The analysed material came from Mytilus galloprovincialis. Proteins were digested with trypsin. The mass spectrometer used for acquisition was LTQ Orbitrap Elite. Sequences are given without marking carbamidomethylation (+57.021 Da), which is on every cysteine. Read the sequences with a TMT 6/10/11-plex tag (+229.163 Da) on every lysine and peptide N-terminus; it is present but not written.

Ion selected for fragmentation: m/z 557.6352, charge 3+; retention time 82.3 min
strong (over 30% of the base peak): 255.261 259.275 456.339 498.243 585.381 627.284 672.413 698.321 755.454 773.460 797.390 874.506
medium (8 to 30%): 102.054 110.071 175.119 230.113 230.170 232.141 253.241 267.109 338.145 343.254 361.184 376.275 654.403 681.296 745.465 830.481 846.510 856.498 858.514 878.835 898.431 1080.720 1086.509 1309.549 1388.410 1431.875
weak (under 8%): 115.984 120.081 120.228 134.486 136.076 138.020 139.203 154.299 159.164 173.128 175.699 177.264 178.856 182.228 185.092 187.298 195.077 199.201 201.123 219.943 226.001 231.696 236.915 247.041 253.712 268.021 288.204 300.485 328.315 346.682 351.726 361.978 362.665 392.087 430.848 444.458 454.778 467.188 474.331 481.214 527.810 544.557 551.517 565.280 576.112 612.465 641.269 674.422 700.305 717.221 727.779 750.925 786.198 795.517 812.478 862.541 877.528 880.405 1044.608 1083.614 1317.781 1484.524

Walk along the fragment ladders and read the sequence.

Neutral precursor mass: 1669.884 Da, from m/z 557.6352 at charge 3+.

y series, read from the C-terminus, beginning at water plus a proton (19.018):
y1 175.119: +156.101 = R
y2 232.141: +57.022 = G
y3 361.184: +129.043 = E
y4 498.243: +137.059 = H
y5 627.284: +129.041 = E
y6 698.321: +71.037 = A
y7 797.390: +99.069 = V
y8 898.431: +101.041 = T
y10 1086.509: +188.078 = a gap, perhaps G + M, or S + T
From: last y ion; to: whole peptide (MH+); difference: 584.38 = a gap, not read here

b-ion series, N-terminus onward, starting at 1.007 (a proton):
b1 343.254: +342.247 = L/I with the terminal +229.16
b2 456.339: +113.085 = L/I
b3 585.381: +129.042 = E
b4 672.413: +87.032 = S
b5 773.460: +101.047 = T
b6 874.506: +101.046 = T
b8 1044.608: +170.102 = a gap, perhaps A + V, or G + L/I

The matched sequence, LLESTTVAEHEGR, has a theoretical mass of 1669.884 Da. These steps cannot tell L from I.

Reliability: very high
Assigned peaks:
y1	175.119
y2	232.141
y3	361.184
y4	498.243
y5	627.284
y6	698.321
y7	797.390
y8	898.431
y10	1086.509
b1	343.254
b2	456.339
b3	585.381
b4	672.413
b5	773.460
b6	874.506
b8	1044.608
y4-NH3	481.214
y6-NH3	681.296
b4-H2O	654.403
b5-H2O	755.454
b6-H2O	856.498
a5	745.465
a6	846.510
internal-TV-CO	173.128
internal-TV	201.123
internal-EH	267.109
internal-AEH	338.145
internal-AEHE	467.188
imm. E	102.054
imm. H	110.071
whole tag	230.170